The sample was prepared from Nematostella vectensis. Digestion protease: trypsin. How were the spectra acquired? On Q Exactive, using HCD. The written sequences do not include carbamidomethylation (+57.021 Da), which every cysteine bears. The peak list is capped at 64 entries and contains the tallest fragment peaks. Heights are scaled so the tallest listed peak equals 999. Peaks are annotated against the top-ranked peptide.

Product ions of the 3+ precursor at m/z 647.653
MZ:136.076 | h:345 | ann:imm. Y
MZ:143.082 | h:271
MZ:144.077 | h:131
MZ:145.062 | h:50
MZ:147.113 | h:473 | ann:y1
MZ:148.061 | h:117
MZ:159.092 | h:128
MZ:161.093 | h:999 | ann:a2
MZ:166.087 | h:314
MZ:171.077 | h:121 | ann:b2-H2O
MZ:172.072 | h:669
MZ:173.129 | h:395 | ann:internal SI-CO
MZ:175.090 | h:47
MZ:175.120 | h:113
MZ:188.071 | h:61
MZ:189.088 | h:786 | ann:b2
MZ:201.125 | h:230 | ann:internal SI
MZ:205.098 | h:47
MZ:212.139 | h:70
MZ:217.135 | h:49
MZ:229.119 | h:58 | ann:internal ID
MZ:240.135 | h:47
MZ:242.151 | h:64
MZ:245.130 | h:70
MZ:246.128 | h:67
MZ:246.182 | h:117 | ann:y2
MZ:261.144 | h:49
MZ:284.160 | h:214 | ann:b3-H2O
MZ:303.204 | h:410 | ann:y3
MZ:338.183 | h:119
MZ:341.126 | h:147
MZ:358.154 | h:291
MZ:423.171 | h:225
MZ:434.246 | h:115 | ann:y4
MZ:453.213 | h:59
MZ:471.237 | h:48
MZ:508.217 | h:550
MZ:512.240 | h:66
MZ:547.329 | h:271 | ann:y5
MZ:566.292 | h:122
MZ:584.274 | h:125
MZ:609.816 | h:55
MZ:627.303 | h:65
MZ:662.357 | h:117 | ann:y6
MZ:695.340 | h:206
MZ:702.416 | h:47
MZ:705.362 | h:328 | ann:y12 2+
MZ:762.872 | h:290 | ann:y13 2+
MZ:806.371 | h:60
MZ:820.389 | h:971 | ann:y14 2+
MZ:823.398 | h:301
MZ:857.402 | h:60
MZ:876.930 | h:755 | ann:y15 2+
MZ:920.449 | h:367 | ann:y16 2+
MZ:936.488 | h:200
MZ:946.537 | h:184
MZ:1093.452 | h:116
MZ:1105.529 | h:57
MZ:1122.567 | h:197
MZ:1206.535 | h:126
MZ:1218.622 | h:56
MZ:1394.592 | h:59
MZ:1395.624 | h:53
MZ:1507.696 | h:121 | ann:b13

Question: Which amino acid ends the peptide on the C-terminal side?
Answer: Residue: lysine (K).

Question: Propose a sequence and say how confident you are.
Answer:
- TSIDDALRDYEDLMGVK: secure

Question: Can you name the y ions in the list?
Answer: y1, y2, y3, y4, y5, y6, y12, y13, y14, y15 and y16.

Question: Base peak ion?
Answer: m/z 161.093, ion a2, the first 2 residues (TS), charge 1+, minus CO.